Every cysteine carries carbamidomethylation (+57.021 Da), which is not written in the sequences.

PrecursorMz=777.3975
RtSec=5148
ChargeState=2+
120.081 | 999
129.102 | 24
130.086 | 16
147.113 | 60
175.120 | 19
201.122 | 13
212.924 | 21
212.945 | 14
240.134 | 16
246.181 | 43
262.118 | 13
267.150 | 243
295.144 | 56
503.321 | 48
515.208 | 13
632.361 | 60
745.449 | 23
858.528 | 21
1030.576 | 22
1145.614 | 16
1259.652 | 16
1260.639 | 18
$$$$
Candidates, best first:
1) FFNDGDLIEGTVVK, probability 99%
Modifications: none | Molecular formula: C71H108N16O23 | Explained intensity: 94% | Bond coverage: 9 of 13 | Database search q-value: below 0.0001 | Precursor neutral mass: 1552.780 Da | Order taken from the database: G5-D6, G10-V12
What each peak is: 120.08: imm F, 267.15: a2, 147.11: y1, 632.36: y6, 295.14: b2, 503.32: y5, 246.18: y2, 129.10: y1-H2O, 745.45: y7, 1030.58: y10, 858.53: y8, 1145.61: y11, 1259.65: y12, 130.09: y1-NH3, 262.12: internal-FN, 201.12: internal-TV

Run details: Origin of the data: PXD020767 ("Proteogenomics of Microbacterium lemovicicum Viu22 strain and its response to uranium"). Origin (species): Microbacterium sp. LEw-1055. Recorded for this sample: strain: Viu22. Enzyme used for proteolysis: trypsin. Data acquired on Q Exactive HF.